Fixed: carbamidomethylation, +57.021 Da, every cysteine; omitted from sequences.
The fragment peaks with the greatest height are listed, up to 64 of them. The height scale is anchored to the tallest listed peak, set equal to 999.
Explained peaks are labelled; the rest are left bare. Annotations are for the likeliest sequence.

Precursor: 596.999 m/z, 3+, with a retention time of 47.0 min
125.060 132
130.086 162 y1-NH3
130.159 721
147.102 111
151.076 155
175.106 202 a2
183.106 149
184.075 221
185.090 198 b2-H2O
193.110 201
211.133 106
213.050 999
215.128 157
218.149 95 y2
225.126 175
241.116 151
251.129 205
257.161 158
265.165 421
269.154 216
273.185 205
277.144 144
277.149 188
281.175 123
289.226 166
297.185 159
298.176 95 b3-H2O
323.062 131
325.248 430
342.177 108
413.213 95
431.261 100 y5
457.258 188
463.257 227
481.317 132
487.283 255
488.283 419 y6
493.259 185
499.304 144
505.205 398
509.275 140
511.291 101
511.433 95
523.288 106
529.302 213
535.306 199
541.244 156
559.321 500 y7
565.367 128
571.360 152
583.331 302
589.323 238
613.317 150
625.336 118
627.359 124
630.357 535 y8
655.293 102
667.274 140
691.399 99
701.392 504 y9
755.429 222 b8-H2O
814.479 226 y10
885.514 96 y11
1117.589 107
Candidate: TTLTAALTMALAAAGGGVAK
Probability: 0.90
Mods: none
Molecular formula: C77H137N21O25S
Matched intensity: 25%
Protein: Elongation factor Tu (LOC112286856, A0A2K1LBF5)
Residues: 90-109
Observed mass: 1787.975 Da

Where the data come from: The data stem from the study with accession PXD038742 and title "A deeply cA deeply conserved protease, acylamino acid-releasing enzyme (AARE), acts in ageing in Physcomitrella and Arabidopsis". The study examines the role of acylamino acid-releasing enzymes (AARE), proteases acting on oxidized proteins, in plant ageing in the moss Physcomitrella and in Arabidopsis. Proteomics here covers immunoprecipitations of Citrine-tagged PpAARE isoforms from Physcomitrella protonema to identify the tagged protein and its interaction partners, including other AARE isoforms. Recorded for this sample: organism: Physcomitrella patens. Digested with trypsin. MS used: Q Exactive.